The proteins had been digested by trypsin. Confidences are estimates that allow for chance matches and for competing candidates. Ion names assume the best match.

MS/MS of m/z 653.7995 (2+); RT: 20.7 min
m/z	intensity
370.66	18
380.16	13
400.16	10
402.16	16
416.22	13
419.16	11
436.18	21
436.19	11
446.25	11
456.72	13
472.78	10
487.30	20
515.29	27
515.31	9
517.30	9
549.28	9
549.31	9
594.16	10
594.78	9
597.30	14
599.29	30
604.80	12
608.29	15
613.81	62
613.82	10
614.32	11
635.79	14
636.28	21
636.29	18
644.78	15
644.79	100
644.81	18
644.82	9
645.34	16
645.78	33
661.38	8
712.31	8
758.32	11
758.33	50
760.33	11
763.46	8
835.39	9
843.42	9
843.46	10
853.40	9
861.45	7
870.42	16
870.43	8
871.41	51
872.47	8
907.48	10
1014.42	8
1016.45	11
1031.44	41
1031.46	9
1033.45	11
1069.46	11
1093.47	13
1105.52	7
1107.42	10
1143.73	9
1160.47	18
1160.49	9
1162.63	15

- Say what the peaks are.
  436.18 = y3 +C(cam)EK, 549.28 = y4 +L, 1093.47 = y8, 416.22 = b4, 515.29 = b5 +V, 758.33 = b6 +Y(ph), 871.41 = b7 +L, 1031.44 = b8 +C(cam), 1160.49 = b9 +E, 419.16 = y3-NH3, 370.66 = b6-H2O^2, 853.40 = b7-H2O, 1014.42 = b8-NH3, 604.80 = precursor-H3PO4^2, 644.79 = precursor-H2O^2

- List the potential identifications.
  #1 RGTTVY(ph)LC(cam)EK: confident

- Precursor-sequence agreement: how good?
  m/z (calc) = 653.7967; error = +4.3 ppm.

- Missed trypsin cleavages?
  The chain stayed uncut after R1, which makes 1.